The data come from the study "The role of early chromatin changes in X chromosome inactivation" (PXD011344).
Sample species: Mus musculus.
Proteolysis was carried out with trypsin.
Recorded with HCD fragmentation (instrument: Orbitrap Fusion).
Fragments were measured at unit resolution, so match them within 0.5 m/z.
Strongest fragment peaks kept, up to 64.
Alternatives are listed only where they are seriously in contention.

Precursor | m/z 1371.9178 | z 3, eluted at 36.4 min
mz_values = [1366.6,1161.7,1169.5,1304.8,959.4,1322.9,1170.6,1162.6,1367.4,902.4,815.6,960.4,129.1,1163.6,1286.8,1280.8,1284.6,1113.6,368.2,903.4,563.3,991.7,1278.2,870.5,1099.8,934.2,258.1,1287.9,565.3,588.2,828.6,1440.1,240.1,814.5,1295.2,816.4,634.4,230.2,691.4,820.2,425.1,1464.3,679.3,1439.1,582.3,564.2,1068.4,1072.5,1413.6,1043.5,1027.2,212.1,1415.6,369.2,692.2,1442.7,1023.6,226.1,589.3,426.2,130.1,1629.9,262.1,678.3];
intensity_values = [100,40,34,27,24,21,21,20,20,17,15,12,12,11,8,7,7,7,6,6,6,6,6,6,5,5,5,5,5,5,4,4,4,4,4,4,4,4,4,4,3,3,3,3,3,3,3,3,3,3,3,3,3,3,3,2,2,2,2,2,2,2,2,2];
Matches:
1) QEKPVNGEDKGDSGVDTQNSEGNADEEDPLGPNCYYDK (confidence 90%)
Elemental formula: C168H253N47O72S
Calculated monoisotopic mass: 4112.7301 Da
Intensity explained: 37%
Cleavages seen: 16 of 37
Organism: Mus musculus
What each peak is: [(262.1, "y2 +DK"), (425.1, "y3 +Y"), (588.2, "y4 +Y"), (691.4, "y5 +C"), (902.4, "y7 +PN"), (959.4, "y8 +G"), (1072.5, "y9 +L"), (1169.5, "y10 +P"), (1284.6, "y11 +D"), (1413.6, "y12 +E"), (258.1, "b2 +QE"), (582.3, "b5 +KPV"), (563.3, "b10^2"), (828.6, "b16^2"), (1043.5, "b20^2"), (1286.8, "b25^2"), (1415.6, "b27^2 +EE"), (129.1, "y1-H2O"), (240.1, "b2-H2O"), (368.2, "b3-H2O"), (565.3, "b5-NH3"), (679.3, "b6-NH3"), (1464.3, "b28-H2O^2"), (230.2, "a2"), (589.3, "y4 M+1"), (903.4, "y7 M+1"), (960.4, "y8 M+1"), (1170.6, "y10 M+1")]